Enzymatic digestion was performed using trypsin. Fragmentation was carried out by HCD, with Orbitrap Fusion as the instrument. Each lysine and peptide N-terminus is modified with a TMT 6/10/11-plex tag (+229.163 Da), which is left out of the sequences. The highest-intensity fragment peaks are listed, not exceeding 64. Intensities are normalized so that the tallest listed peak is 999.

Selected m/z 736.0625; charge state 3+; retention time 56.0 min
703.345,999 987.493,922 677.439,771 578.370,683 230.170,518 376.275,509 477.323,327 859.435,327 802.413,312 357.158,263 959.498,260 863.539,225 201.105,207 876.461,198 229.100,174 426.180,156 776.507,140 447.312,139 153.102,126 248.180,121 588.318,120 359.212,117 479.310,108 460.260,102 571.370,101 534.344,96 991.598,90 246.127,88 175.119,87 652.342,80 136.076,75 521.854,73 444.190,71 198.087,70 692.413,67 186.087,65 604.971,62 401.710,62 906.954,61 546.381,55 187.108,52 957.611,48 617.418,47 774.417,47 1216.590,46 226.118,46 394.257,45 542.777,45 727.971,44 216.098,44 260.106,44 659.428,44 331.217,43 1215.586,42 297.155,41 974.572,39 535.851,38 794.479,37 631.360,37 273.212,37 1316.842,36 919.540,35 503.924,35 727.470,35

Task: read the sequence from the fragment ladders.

The precursor sits at m/z 736.0625 with charge 3+, so the neutral mass is 2205.166 Da.

y series read C-terminus first; origin at water plus a proton (19.018):
y1 376.275: +357.257 = K(+229.16)
y2 477.323: +101.048 = T
y3 578.370: +101.047 = T
y4 677.439: +99.069 = V
y5 776.507: +99.068 = V
y6 863.539: +87.032 = S
y7 991.598: +128.059 = Q
MH+ exceeds the last y ion by 1214.57, corresponding to a stretch that the mass alone does not identify

b ions in order from the N-terminus, measured from a proton (1.007):
b1 359.212: +358.205 = E with the terminal +229.16
b2 460.260: +101.048 = T
b3 588.318: +128.058 = Q
b4 703.345: +115.027 = D
b5 802.413: +99.068 = V
b6 859.435: +57.022 = G
b7 987.493: +128.058 = Q
b9 1215.586: +228.093 = a gap that may be D + L/I, or E + V, or M + P, or N + N (this step gives no order)

The steps fix ETQDVGQ[228.093]QSVVTTK, where a mass stands for residues that they leave open.

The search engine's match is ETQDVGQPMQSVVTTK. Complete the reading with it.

228.093: PM, 228.093 by calculation
Whole peptide: calculated 2205.172 Da, measured 2205.166.

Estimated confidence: 0.99
Peak identities:
- 376.275: y1
- 477.323: y2
- 578.370: y3
- 677.439: y4
- 776.507: y5
- 863.539: y6
- 991.598: y7
- 359.212: b1
- 460.260: b2
- 588.318: b3
- 703.345: b4
- 802.413: b5
- 859.435: b6
- 987.493: b7
- 1215.586: b9
- 659.428: y4-H2O
- 974.572: y7-NH3
- 331.217: a1
- 774.417: a5
- 959.498: a7
- 186.087: GQ internal
- 187.108: SV internal
- 198.087: QS-H2O internal
- 201.105: PM-CO internal
- 216.098: QS internal
- 226.118: QP internal
- 229.100: PM internal
- 260.106: MQ internal
- 357.158: QPM internal
- 444.190: PMQS internal
- 230.170: cleaved tag
- 1216.590: b9 isotope